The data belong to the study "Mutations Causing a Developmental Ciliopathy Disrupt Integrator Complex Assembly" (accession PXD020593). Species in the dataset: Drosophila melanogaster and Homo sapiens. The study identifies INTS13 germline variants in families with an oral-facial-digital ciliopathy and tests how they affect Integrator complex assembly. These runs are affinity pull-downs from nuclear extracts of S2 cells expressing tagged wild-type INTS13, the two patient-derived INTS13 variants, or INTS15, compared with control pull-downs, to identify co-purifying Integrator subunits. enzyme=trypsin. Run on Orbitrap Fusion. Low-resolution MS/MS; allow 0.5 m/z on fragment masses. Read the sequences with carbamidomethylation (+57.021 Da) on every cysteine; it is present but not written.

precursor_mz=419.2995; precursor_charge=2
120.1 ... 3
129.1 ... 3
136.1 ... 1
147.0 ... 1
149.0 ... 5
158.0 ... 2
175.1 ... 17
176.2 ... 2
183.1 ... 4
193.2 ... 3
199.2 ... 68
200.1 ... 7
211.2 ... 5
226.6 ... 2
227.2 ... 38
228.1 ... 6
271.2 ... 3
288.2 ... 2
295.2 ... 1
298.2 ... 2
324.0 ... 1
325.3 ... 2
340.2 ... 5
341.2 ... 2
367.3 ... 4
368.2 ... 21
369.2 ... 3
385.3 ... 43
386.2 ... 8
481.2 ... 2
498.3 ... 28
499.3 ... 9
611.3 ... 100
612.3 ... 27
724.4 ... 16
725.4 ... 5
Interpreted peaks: y1+ +R = 175.1, y2+ +L = 288.2, y3+ +P = 385.3, y4+ +I = 498.3, y5+ +L = 611.3, y6+ +L = 724.4, b2+ +LL = 227.2, b3+ +L = 340.2, y2-NH3+ = 271.2, y3-H2O+ = 367.3, y3-NH3+ = 368.2, y4-NH3+ = 481.2, a2+ = 199.2, y3-NH3+ M+1 = 369.2, y3+ M+1 = 386.2, y4+ M+1 = 499.3, y5+ M+1 = 612.3, y6+ M+1 = 725.4
Leading candidate: LLLIPLR, probability 98%
Molecular formula: C41H76N10O8 | Calculated mass: 836.5848 Da | Mass error: -0.4 ppm | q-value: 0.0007 | Order not shown by the fragments: none